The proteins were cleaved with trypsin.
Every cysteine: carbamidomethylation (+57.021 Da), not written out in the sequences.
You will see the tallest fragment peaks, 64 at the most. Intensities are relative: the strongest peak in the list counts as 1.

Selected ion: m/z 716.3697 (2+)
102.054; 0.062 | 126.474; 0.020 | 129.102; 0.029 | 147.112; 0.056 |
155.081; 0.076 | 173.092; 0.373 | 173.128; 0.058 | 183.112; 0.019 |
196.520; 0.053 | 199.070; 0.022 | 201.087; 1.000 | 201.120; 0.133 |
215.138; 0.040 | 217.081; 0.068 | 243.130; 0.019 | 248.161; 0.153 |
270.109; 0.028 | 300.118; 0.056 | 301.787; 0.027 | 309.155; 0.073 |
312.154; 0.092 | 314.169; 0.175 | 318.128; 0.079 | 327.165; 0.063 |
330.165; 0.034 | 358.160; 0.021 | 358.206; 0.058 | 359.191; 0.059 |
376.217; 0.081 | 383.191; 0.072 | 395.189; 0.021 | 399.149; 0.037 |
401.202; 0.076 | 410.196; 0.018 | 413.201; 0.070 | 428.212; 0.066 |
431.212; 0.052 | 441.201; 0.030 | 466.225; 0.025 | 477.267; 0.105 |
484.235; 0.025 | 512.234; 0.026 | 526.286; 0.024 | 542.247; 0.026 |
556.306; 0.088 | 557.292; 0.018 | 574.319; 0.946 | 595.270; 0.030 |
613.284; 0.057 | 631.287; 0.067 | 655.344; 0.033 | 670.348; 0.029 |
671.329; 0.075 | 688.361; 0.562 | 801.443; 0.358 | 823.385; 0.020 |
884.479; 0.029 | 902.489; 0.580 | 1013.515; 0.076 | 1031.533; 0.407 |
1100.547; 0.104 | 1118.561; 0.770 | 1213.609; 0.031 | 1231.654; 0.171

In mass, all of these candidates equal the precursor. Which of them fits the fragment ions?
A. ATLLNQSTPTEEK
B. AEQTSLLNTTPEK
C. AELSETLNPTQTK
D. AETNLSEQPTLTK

AELSETLNPTQTK, option C. Matches among the b and y ions: 2 for A, 3 for B, 15 for C and 4 for D.

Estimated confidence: very strong
Fragment annotation: 147.112 = y1 | 248.161 = y2 | 376.217 = y3 | 477.267 = y4 | 574.319 = y5 | 688.361 = y6 | 801.443 = y7 | 902.489 = y8 | 1031.533 = y9 | 1118.561 = y10 | 1231.654 = y11 | 201.087 = b2 | 314.169 = b3 | 401.202 = b4 | 631.287 = b6 | 129.102 = y1-H2O | 358.206 = y3-H2O | 359.191 = y3-NH3 | 556.306 = y5-H2O | 557.292 = y5-NH3 | 670.348 = y6-H2O | 671.329 = y6-NH3 | 884.479 = y8-H2O | 1013.515 = y9-H2O | 1100.547 = y10-H2O | 383.191 = b4-H2O | 512.234 = b5-H2O | 613.284 = b6-H2O | 173.092 = a2 | 199.070 = SE-H2O internal | 215.138 = TL internal | 217.081 = SE internal | 300.118 = SET-H2O internal | 309.155 = PTQ-H2O internal | 312.154 = ELS-H2O internal | 318.128 = SET internal | 327.165 = PTQ internal | 330.165 = ELS internal | 428.212 = PTQT internal | 431.212 = LSET internal | 102.054 = immonium E